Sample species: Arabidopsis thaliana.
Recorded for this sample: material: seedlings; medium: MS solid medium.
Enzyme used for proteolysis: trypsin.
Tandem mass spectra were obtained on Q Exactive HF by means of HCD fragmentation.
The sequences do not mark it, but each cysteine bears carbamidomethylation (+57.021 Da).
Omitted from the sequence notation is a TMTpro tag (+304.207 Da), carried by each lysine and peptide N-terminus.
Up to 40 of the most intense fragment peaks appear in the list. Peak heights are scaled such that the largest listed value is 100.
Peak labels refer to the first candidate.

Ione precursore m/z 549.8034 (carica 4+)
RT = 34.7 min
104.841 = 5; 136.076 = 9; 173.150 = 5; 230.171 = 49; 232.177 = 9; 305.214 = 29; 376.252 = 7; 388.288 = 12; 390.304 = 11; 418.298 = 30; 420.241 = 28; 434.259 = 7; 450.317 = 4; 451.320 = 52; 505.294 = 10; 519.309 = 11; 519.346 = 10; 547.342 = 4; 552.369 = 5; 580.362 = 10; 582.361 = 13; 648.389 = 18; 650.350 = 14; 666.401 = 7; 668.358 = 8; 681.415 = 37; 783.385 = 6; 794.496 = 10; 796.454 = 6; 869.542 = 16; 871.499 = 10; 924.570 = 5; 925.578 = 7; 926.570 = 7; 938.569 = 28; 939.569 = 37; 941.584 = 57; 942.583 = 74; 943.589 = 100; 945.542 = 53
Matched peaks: 451.320 -> y(1) +K; 376.252 -> b(1) +A; 505.294 -> b(2) +E; 668.358 -> b(3) +Y; 783.385 -> b(4) +D; 650.350 -> b(3)-H2O; 136.076 -> imm. Y; 305.214 -> tag ion
Top hit: AEYDESGPSIVHRK (prob. 90%)
Chemical formula: C84[13C]14H156N22[15N]4O30; Calculated mass: 2195.1832 Da; Error: +0.6 ppm; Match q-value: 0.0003